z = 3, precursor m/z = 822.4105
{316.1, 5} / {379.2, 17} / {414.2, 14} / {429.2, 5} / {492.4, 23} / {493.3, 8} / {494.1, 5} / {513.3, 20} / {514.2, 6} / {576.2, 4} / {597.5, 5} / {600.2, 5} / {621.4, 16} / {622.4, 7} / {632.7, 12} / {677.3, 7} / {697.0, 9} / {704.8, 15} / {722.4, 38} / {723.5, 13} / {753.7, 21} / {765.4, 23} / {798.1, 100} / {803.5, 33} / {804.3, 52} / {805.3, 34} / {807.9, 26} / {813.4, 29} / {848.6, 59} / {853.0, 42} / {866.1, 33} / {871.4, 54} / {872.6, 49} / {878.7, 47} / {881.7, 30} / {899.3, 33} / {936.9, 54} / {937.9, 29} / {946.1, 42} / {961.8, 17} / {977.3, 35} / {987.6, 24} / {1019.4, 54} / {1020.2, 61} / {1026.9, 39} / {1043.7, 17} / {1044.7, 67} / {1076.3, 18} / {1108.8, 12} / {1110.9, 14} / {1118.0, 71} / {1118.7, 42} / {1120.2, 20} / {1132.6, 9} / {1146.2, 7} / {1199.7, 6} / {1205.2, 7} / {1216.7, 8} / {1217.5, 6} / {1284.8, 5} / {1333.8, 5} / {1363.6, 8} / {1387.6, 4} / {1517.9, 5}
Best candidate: NLWVGSLTPETTESDLTELFGR
Probability correct: 90%
Modifications: none
Chemical formula: C109H169N27O38
Error: -1.0 ppm
Cleavages seen: 10 of 21
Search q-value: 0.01
Neutral mass: 2464.210 Da
Cleavage: one end was not made by the enzyme
Labelled peaks: 379.2 -> y3, 414.2 -> b3, 492.4 -> y4, 493.3 -> y4 isotope, 513.3 -> b4, 514.2 -> b4 isotope, 621.4 -> y5, 622.4 -> y5 isotope, 722.4 -> y6, 723.5 -> y6 isotope, 798.1 -> y14++, 848.6 -> y15++, 871.4 -> b8, 977.3 -> y18++, 987.6 -> b18++, 1026.9 -> y19++, 1108.8 -> b20-H2O++, 1110.9 -> y20-H2O++ or y20-NH3++, 1118.0 -> b20++, 1146.2 -> b21++

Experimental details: Organism(s): Arabidopsis thaliana. The sample was digested using trypsin. The instrument was LTQ Orbitrap Velos. The fragment scans are low resolution (about ±0.5 m/z).